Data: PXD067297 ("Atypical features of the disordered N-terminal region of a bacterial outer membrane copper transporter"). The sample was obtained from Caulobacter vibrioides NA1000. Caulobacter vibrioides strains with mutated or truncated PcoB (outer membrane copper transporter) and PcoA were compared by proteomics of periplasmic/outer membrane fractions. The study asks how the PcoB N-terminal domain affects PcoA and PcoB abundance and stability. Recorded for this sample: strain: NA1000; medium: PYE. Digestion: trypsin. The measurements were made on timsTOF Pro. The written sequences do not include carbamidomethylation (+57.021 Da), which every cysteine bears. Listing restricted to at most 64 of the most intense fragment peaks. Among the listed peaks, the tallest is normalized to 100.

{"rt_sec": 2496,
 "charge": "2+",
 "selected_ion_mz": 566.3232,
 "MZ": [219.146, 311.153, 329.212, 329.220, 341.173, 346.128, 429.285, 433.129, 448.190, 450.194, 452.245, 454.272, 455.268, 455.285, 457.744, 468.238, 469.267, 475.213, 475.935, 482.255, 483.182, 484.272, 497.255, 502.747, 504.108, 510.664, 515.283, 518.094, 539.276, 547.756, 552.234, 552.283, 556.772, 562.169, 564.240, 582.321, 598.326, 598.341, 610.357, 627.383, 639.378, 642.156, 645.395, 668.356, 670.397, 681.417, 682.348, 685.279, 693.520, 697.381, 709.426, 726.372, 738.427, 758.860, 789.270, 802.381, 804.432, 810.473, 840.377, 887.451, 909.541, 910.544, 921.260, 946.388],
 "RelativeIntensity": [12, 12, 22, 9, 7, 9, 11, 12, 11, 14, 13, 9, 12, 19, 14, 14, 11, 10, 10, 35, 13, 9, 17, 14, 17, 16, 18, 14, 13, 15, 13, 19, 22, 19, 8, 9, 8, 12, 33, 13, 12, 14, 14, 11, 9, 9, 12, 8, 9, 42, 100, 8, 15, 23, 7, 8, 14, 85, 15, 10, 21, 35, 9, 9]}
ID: TVKPGDVLVFG
Probability correct: 95%
Mods: none | Monoisotopic mass: 1130.6336 Da | Precursor error: -1.5 ppm | Explained intensity: 18% | Bond coverage: 5 of 10 | From protein: Heat shock protein 15 (CCNA_00693, A0A0H3C624) | Measured neutral mass: 1130.632 Da | Order taken from the database: T1-K3, P4-D6, F10-G11
Assignments:
329.220 b3
455.268 b9 2+
457.744 y9-NH3 2+
598.326 b6
697.381 b7
810.473 b8
909.541 b9